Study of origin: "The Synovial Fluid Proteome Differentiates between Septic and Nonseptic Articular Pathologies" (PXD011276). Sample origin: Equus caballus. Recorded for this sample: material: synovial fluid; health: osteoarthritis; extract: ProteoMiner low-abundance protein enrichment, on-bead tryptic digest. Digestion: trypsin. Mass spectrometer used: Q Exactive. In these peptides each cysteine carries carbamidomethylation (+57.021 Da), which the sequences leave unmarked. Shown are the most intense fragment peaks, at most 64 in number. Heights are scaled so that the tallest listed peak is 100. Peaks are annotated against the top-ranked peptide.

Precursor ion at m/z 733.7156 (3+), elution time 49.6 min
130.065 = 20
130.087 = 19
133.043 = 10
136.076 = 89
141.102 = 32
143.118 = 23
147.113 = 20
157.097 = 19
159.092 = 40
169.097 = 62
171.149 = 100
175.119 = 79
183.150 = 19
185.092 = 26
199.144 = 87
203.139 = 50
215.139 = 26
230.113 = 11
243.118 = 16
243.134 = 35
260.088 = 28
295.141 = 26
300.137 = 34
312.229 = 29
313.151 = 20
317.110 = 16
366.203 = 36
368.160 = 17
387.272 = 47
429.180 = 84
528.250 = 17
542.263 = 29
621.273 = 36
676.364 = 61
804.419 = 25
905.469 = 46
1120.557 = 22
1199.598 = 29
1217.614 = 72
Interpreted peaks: 175.12 [y1+ +R]; 387.27 [y3+ +VI]; 676.36 [y6+ +SSD]; 804.42 [y7+ +Q]; 905.47 [y8+ +T]; 1120.56 [y10+ +SQ]; 1217.61 [y11+ +P]; 199.14 [b2+ +VV]; 312.23 [b3+ +L]; 1199.60 [y11-H2O+]; 171.15 [a2+]; 141.10 [internal PA-CO]; 157.10 [internal PS-CO]; 169.10 [internal PA]; 185.09 [internal PS]; 215.14 [internal LE-CO]; 230.11 [internal QT]; 243.13 [internal LE]; 295.14 [internal PSQ-H2O]; 300.14 [internal PAM]; 313.15 [internal PSQ]; 429.18 [internal EPAM]; 542.26 [internal PAMEI]
Best hit: VVLEPAMEIPSQTQSSDVIR [0.90]
PTMs: none; Elemental formula: C94H159N25O33S; Mass error: -0.1 ppm; Intensity explained: 69%; Backbone bonds with an ion: 9 of 19; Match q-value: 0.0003; Source protein: Transcobalamin-2 (TCN2, A0A9L0TR27); Location: 524-543; Observed mass: 2198.125 Da